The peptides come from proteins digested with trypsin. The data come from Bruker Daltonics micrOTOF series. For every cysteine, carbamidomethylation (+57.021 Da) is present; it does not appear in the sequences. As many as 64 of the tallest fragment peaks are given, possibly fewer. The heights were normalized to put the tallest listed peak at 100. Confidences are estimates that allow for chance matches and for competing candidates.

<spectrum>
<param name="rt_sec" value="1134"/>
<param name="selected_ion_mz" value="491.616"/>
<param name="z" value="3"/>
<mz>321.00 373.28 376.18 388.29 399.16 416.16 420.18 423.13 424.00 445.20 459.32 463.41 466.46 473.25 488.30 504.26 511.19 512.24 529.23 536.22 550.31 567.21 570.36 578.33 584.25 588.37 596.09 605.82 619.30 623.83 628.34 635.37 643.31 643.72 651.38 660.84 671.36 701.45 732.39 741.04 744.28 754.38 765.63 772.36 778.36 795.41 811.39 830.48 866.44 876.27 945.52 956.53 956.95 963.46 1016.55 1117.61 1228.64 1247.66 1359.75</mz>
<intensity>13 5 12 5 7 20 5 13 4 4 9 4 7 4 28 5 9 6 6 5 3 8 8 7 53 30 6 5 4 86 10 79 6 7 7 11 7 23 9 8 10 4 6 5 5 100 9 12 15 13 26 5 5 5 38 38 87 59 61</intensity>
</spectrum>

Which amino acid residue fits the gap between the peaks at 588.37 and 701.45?
The two peaks differ by 113.08; this matches leucine or isoleucine (L/I), residue mass 113.08.

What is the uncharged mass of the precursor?
The calculation (m/z − 1.00728) × 3 returns 1471.826 Da.

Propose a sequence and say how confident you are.
IIETADELEALKK
Conf.: 0.99

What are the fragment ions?
388.29 → y3
459.32 → y4
570.36 → y5-H2O
588.37 → y5
623.83 → y11++
643.31 → b6
671.36 → y12-H2O++
701.45 → y6
772.36 → b7
830.48 → y7
945.52 → y8
1016.55 → y9
1117.61 → y10
1228.64 → y11-H2O
1359.75 → y12

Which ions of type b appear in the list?
b6 and b7.